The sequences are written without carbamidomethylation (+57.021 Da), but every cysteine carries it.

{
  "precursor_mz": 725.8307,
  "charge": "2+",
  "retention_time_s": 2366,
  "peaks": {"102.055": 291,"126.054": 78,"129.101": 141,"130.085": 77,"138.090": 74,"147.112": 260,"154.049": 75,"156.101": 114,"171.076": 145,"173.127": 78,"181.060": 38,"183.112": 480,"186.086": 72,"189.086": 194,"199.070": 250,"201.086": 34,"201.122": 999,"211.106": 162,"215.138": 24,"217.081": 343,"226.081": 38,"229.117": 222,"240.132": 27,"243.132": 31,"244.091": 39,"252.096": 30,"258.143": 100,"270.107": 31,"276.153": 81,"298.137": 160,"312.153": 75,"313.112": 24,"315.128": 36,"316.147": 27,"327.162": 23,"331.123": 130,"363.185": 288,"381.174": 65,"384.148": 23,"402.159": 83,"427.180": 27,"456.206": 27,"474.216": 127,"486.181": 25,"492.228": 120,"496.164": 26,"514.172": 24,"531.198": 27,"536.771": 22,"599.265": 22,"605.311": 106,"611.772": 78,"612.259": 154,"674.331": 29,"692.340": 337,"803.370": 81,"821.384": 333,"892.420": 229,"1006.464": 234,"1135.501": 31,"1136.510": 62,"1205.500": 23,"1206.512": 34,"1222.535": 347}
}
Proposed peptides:
1. EVSENAESLESEK: confident, 99%
Chemical formula: C58H95N15O28; Precursor mass error: -0.2 ppm; Share of listed intensity explained: 80%; Protein's organism: Brugia malayi; Termini: one end was not made by the enzyme; Order not shown by the fragments: E1-V2
Fragment annotation: a1 (102.055) | y1-H2O (129.101) | y1-NH3 (130.085) | y1 (147.112) | NA internal (186.086) | SE-CO internal (189.086) | SE-H2O internal (199.070) | AE internal (201.086) | a2 (201.122) | b2-H2O (211.106) | LE-CO internal (215.138) | SE internal (217.081) | EN-H2O internal (226.081) | b2 (229.117) | LE internal (243.132) | EN internal (244.091) | y2-H2O (258.143) | y2 (276.153) | b3-H2O (298.137) | SEN-H2O internal (313.112) | ENA internal (315.128) | b3 (316.147) | SEN internal (331.123) | y3 (363.185) | SENA internal (402.159) | b4-H2O (427.180) | y4-H2O (474.216) | y4 (492.228) | y5 (605.311) | y11²⁺ (611.772) | b6-H2O (612.259) | y6-H2O (674.331) | y6 (692.340) | y7-H2O (803.370) | y7 (821.384) | y8 (892.420) | y9 (1006.464) | y10 (1135.501) | y11-NH3 (1205.500) | y11-NH3 isotope (1206.512) | y11 (1222.535)

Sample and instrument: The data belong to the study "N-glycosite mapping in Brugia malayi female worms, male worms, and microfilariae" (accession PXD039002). Biological source: Brugia malayi. The digesting enzyme was trypsin. Fragmentation: HCD; instrument: Q Exactive.